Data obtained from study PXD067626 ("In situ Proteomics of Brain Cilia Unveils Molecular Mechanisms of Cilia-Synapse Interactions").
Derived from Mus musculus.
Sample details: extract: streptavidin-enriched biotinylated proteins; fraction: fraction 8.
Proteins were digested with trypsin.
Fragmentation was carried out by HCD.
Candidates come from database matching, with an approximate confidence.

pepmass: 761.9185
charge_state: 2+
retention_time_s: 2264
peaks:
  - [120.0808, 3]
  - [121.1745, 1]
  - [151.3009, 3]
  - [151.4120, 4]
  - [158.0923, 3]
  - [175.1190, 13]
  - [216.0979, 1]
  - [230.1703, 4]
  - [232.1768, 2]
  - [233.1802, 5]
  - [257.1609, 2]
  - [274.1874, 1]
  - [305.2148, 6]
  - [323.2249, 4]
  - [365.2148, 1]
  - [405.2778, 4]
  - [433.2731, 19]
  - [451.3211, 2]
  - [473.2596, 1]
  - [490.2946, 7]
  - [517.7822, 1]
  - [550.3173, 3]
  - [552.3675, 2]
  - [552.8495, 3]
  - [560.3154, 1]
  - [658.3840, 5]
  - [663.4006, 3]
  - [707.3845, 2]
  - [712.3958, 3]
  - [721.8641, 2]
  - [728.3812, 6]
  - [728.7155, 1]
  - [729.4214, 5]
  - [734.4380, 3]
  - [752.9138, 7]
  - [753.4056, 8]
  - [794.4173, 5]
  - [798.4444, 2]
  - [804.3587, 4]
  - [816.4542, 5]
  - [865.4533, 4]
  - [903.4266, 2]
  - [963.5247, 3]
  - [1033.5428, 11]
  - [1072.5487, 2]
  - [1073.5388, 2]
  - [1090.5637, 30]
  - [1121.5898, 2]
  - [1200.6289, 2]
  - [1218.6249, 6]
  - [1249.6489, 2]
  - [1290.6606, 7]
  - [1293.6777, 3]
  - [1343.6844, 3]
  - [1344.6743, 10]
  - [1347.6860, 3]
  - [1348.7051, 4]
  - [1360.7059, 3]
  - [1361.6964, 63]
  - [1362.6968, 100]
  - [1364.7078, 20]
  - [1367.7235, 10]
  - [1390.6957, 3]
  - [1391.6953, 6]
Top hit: [TMTpro]-QGPAASFASQVR
Confidence: very high, 99%
Modifications: a TMTpro tag on the N-terminus
Monoisotopic mass: 1521.8224 Da
Error: +0.0 ppm
Share of listed intensity explained: 35%
Bond coverage: 9 of 11
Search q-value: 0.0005
Neutral mass: 1521.822 Da
Residues the ladder does not order: P3-A4, A8-S9
Peak annotations: [(120.08, "imm. F"), (158.09, "y1-NH3"), (175.12, "y1"), (257.16, "y2-NH3"), (274.19, "y2"), (305.21, "cleaved tag"), (405.28, "a1"), (433.27, "b1"), (490.29, "b2"), (560.32, "y5"), (658.38, "b4"), (707.38, "y6"), (712.40, "b5-NH3"), (729.42, "b5"), (752.91, "parent-H2O++"), (753.41, "parent-NH3++"), (794.42, "y7"), (798.44, "b6-H2O"), (816.45, "b6"), (865.45, "y8"), (963.52, "b7"), (1033.54, "y10"), (1072.55, "y11-H2O"), (1073.54, "y11-NH3"), (1090.56, "y11"), (1121.59, "b9"), (1249.65, "b10")]